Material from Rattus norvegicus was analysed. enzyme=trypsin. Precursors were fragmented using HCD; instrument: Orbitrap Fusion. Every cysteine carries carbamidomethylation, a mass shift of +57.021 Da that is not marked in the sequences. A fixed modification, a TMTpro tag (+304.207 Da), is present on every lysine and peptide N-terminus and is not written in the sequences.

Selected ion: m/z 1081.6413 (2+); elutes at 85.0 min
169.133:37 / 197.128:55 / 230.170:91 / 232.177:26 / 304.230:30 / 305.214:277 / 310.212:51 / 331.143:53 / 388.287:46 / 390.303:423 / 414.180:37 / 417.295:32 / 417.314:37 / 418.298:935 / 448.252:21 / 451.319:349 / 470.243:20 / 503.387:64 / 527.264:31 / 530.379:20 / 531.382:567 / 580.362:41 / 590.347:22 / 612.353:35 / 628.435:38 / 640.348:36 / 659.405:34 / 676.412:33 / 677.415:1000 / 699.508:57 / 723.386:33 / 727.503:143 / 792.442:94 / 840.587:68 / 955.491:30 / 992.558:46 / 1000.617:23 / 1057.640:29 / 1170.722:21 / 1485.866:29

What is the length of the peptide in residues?
14 amino acid residues.

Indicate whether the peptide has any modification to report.
No modification to report.

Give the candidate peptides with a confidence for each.
ILPVLCGLTVDPEK [99%]

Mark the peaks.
{"int. PV-CO": 169.133, "int. PV": 197.128, "whole tag": 305.214, "int. LPV": 310.212, "int. LCG": 331.143, "a1": 390.303, "b1": 418.298, "y1": 451.319, "int. PVLC": 470.243, "a2": 503.387, "int. PVLCG": 527.264, "b2": 531.382, "y2": 580.362, "b3": 628.435, "int. PVLCGL": 640.348, "y3-H2O": 659.405, "y3": 677.415, "a4": 699.508, "b4": 727.503, "y4": 792.442, "b5": 840.587, "y6": 992.558, "b6": 1000.617, "b7": 1057.640, "b8": 1170.722, "b11": 1485.866}